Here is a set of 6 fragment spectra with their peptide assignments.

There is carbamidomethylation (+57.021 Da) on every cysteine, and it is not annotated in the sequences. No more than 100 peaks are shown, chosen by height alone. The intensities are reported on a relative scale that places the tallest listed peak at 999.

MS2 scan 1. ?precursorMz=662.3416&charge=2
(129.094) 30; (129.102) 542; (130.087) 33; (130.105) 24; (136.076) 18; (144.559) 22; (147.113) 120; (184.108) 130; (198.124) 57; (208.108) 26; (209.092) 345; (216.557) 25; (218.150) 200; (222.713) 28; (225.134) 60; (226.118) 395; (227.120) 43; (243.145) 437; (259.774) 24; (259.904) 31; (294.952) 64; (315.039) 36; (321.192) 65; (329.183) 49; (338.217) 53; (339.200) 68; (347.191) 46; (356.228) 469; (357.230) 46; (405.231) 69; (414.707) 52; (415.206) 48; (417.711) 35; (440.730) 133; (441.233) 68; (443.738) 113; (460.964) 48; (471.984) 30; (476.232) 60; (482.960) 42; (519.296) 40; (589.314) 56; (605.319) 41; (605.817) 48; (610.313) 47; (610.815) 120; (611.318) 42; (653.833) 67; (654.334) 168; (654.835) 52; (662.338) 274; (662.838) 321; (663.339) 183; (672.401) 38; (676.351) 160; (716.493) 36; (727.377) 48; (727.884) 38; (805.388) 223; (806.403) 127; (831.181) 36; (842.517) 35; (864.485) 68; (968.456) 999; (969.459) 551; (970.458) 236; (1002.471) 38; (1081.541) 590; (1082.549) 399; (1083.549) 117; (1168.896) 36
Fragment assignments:
m/z 147.113: y1 +K
m/z 218.150: y2 +A
m/z 347.191: y3 +E
m/z 476.232: y4 +E
m/z 589.314: y5 +I
m/z 676.351: y6 +S
m/z 805.388: y7 +E
m/z 968.456: y8 +Y
m/z 1081.541: y9 +I
m/z 605.319: y10++ +K
m/z 243.145: b2 +NK
m/z 356.228: b3 +I
m/z 519.296: b4 +Y
m/z 129.102: y1-H2O
m/z 130.087: y1-NH3
m/z 329.183: y3-H2O
m/z 225.134: b2-H2O
m/z 226.118: b2-NH3
m/z 338.217: b3-H2O
m/z 339.200: b3-NH3
m/z 653.833: precursor-NH3++
m/z 662.338: precursor++
m/z 136.076: imm. Y
m/z 130.105: y1-H2O isotope
m/z 227.120: b2-NH3 isotope
m/z 357.230: b3 isotope
m/z 605.817: y10++ isotope
m/z 662.838: precursor++ isotope
m/z 663.339: precursor++ 2nd isotope
m/z 969.459: y8 isotope
m/z 970.458: y8 2nd isotope
m/z 1082.549: y9 isotope
m/z 1083.549: y9 2nd isotope
Peptide call: NKIYESIEEAK [0.99]
Modified residues: none; Share of listed intensity explained: 74%; Organism: Homo sapiens; Residues the ladder does not order: none

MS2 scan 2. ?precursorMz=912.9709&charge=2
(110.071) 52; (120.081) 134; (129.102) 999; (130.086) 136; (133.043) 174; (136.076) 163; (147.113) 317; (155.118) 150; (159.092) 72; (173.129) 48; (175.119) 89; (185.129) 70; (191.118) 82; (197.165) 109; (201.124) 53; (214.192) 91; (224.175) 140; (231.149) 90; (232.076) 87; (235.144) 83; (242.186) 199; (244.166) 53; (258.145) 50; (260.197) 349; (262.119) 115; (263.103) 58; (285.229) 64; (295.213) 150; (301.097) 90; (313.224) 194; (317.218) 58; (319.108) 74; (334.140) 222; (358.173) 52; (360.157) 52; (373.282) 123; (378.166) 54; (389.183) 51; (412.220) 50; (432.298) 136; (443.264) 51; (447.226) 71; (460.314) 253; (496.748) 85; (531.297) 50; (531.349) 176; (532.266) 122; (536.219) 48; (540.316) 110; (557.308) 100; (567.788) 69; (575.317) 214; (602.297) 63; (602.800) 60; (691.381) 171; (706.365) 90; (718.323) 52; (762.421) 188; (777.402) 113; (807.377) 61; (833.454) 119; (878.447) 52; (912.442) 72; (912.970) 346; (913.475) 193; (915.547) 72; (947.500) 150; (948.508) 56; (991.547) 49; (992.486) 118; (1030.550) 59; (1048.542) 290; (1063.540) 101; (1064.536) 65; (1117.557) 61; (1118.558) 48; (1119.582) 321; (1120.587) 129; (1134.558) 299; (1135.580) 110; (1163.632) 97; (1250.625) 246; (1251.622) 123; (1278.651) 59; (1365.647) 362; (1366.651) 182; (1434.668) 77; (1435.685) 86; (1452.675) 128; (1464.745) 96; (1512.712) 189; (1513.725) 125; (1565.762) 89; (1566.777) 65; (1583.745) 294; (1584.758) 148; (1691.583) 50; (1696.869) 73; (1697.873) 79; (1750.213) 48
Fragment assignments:
m/z 147.113: y1 +K
m/z 260.197: y2 +L
m/z 373.282: y3 +L
m/z 460.314: y4 +S
m/z 531.349: y5 +A
m/z 691.381: y6 +C
m/z 762.421: y7 +A
m/z 833.454: y8 +A
m/z 947.500: y9 +N
m/z 1048.542: y10 +T
m/z 1119.582: y11 +A
m/z 1250.625: y12 +M
m/z 1512.712: y14 +FD
m/z 1583.745: y15 +A
m/z 242.186: b2 +KL
m/z 313.224: b3 +A
m/z 575.317: b5 +FD
m/z 706.365: b6 +M
m/z 777.402: b7 +A
m/z 878.447: b8 +T
m/z 992.486: b9 +N
m/z 496.748: b9++
m/z 1063.540: b10 +A
m/z 532.266: b10++
m/z 1134.558: b11 +A
m/z 567.788: b11++
m/z 1365.647: b13 +CA
m/z 1452.675: b14 +S
m/z 1565.762: b15 +L
m/z 129.102: y1-H2O
m/z 130.086: y1-NH3
m/z 1030.550: y10-H2O
m/z 224.175: b2-H2O
m/z 295.213: b3-H2O
m/z 443.264: b4-NH3
m/z 557.308: b5-H2O
m/z 1434.668: b14-H2O
m/z 718.323: b14-NH3++
m/z 214.192: a2
m/z 285.229: a3
m/z 912.970: precursor++
m/z 173.129: internal SL-CO
m/z 185.129: internal LA
m/z 201.124: internal SL
m/z 232.076: internal AC
m/z 263.103: internal FD
m/z 301.097: internal CAS-H2O
m/z 319.108: internal CAS
m/z 334.140: internal AFD
m/z 358.173: internal ATNA
m/z 447.226: internal LAFD
m/z 120.081: imm. F
m/z 133.043: imm. C(cam)
m/z 913.475: precursor++ isotope
m/z 948.508: y9 isotope
m/z 1064.536: b10 isotope
m/z 1120.587: y11 isotope
m/z 1251.622: y12 isotope
m/z 1366.651: b13 isotope
m/z 1513.725: y14 isotope
m/z 1566.777: b15 isotope
m/z 1584.758: y15 isotope
Peptide call: KLAFDMATNAACASLLK [0.99]
Modified residues: only the fixed ones; Share of listed intensity explained: 77%; Organism: Homo sapiens; Residues the ladder does not order: K1-L2, F4-D5

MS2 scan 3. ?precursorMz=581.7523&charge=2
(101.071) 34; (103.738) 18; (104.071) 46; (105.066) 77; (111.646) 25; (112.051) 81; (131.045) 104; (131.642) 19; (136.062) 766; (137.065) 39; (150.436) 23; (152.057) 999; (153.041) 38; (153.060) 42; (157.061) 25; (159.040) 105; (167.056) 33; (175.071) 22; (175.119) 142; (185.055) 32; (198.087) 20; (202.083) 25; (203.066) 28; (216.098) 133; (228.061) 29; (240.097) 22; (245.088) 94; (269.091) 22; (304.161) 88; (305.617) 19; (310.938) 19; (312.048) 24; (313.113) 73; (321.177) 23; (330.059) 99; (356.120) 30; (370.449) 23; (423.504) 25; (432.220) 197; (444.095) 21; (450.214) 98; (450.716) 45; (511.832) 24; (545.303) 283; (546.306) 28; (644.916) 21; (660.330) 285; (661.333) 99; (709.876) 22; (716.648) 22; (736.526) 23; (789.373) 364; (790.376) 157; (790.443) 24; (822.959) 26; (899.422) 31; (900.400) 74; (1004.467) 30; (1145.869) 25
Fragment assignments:
m/z 175.119: y1 +R
m/z 304.161: y2 +E
m/z 432.220: y3 +Q
m/z 545.303: y4 +L
m/z 660.330: y5 +D
m/z 789.373: y6 +E
m/z 1004.467: y8 +SQ
m/z 159.040: b1 +[+43.0058]-D
m/z 899.422: y7-H2O
m/z 900.400: y7-NH3
m/z 450.214: y7-H2O++
m/z 228.061: b2-H2O
m/z 356.120: b3-H2O
m/z 131.045: a1
m/z 101.071: imm. Q
m/z 450.716: y7-H2O++ isotope
m/z 546.306: y4 isotope
m/z 661.333: y5 isotope
m/z 790.376: y6 isotope
Peptide call: [+43.0058]-DSQEDLQER [0.99]
Modified residues: carbamylation on the N-terminus; Share of listed intensity explained: 41%; Residues the ladder does not order: S2-Q3

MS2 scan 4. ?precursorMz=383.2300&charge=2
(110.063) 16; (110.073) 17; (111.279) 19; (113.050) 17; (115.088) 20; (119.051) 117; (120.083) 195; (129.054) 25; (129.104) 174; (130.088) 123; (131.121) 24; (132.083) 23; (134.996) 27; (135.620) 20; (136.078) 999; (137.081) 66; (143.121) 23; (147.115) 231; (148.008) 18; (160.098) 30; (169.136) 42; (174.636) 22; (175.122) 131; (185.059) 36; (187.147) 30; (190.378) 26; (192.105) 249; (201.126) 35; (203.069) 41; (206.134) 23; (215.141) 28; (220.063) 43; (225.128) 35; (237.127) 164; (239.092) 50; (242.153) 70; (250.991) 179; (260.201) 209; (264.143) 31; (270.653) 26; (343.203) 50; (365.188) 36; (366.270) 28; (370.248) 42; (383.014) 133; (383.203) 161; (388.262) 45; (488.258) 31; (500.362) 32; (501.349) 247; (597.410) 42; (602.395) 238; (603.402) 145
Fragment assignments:
m/z 147.115: y1 +K
m/z 260.201: y2 +L
m/z 388.262: y3 +Q
m/z 501.349: y4 +L
m/z 602.395: y5 +T
m/z 129.104: y1-H2O
m/z 130.088: y1-NH3
m/z 370.248: y3-H2O
m/z 488.258: b4-H2O
m/z 237.127: a2
m/z 187.147: internal TL-CO
m/z 215.141: internal TL
m/z 242.153: internal LQ
m/z 343.203: internal TLQ
m/z 136.078: imm. Y
m/z 137.081: imm. Y isotope
m/z 603.402: y5 isotope
Peptide call: YTLQLK [0.90]
Modified residues: none; Share of listed intensity explained: 59%; Organism: Homo sapiens; Residues the ladder does not order: none

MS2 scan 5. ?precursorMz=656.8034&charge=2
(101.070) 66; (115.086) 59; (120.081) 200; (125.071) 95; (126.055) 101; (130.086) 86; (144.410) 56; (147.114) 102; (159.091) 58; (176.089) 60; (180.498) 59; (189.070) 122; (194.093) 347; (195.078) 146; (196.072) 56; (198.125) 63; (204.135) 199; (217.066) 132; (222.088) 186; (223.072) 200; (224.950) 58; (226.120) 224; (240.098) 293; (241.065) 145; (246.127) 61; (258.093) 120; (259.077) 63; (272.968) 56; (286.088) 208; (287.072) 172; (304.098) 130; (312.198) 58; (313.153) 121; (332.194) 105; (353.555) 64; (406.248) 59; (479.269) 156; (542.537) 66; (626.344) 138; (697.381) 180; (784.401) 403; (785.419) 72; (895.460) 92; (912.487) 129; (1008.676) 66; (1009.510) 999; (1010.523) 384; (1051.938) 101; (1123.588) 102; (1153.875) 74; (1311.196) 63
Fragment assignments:
m/z 147.114: y1 +K
m/z 204.135: y2 +G
m/z 332.194: y3 +Q
m/z 479.269: y4 +F
m/z 784.401: y7 +SAF
m/z 1009.510: y9 +PQ
m/z 304.098: b2 +[+42.0106]-M[+15.9949]N
m/z 130.086: y1-NH3
m/z 240.098: b2-CH4SO
m/z 286.088: b2-H2O
m/z 287.072: b2-NH3
m/z 313.153: internal PQS
m/z 101.070: imm. Q
m/z 120.081: imm. F
Peptide call: [+42.0106]-M[+15.9949]NPQSAFFQGK [0.99]
Modified residues: acetylation on the N-terminus and oxidation on M1; Share of listed intensity explained: 44%; Organism: Homo sapiens; Residues the ladder does not order: M1-N2, P3-Q4, S5-F7

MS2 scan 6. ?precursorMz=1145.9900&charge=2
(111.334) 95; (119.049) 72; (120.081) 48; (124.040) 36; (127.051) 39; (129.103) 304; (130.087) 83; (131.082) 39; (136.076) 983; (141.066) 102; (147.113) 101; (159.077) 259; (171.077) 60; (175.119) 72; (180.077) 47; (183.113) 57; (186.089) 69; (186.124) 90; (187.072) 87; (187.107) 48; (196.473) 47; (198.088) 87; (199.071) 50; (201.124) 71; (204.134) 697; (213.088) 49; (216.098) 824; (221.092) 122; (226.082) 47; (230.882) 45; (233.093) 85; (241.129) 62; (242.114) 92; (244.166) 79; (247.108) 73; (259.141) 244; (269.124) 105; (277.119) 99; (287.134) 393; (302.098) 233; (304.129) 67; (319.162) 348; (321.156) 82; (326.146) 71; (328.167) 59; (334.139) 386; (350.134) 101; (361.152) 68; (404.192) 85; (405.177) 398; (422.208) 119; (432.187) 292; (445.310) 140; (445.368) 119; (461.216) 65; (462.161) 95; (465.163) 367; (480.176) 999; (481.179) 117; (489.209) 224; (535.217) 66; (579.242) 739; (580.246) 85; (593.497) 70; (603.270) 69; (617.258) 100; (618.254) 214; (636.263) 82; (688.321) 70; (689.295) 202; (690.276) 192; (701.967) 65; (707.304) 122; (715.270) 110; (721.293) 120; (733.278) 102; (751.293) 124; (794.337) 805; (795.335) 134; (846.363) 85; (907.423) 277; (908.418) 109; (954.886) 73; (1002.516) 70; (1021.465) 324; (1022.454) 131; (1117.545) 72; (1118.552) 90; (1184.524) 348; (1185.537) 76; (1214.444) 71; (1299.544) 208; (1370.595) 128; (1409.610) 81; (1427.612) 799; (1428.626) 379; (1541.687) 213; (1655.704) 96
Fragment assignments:
m/z 147.113: y1 +K
m/z 204.134: y2 +G
m/z 319.162: y3 +D
m/z 707.304: y6 +Q[+0.9840]VC
m/z 794.337: y7 +S
m/z 907.423: y8 +L
m/z 1021.465: y9 +N
m/z 1184.524: y10 +Y
m/z 1299.544: y11 +D
m/z 1370.595: y12 +A
m/z 1427.612: y13 +G
m/z 1655.704: y15 +DL
m/z 159.077: b2 +TG
m/z 216.098: b3 +G
m/z 287.134: b4 +A
m/z 636.263: b7 +YGE
m/z 751.293: b8 +D
m/z 129.103: y1-H2O
m/z 130.087: y1-NH3
m/z 186.124: y2-H2O
m/z 187.107: y2-NH3
m/z 462.161: y4-NH3
m/z 689.295: y6-H2O
m/z 690.276: y6-NH3
m/z 1409.610: y13-H2O
m/z 141.066: b2-H2O
m/z 198.088: b3-H2O
m/z 269.124: b4-H2O
m/z 432.187: b5-H2O
m/z 489.209: b6-H2O
m/z 618.254: b7-H2O
m/z 733.278: b8-H2O
m/z 846.363: b9-H2O
m/z 131.082: a2
m/z 259.141: a4
m/z 183.113: internal LS-H2O
m/z 186.089: internal GGA
m/z 187.072: internal GE
m/z 201.124: internal LS
m/z 221.092: internal YG
m/z 302.098: internal GED
m/z 350.134: internal YGE
m/z 465.163: internal YGED
m/z 136.076: imm. Y
m/z 795.335: y7 isotope
m/z 908.418: y8 isotope
m/z 1185.537: y10 isotope
m/z 1428.626: y13 isotope
Peptide call: TGGAYGEDLGADYNLSQ[+0.9840]VCDGK [0.99]
Modified residues: deamidation on Q17; Share of listed intensity explained: 65%; Organism: Homo sapiens; Residues the ladder does not order: T1-G2, Y5-E7, Q17-C19

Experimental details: Sample organism: Homo sapiens. The protein sample was treated with trypsin for digestion. The experiment used HCD for fragmentation.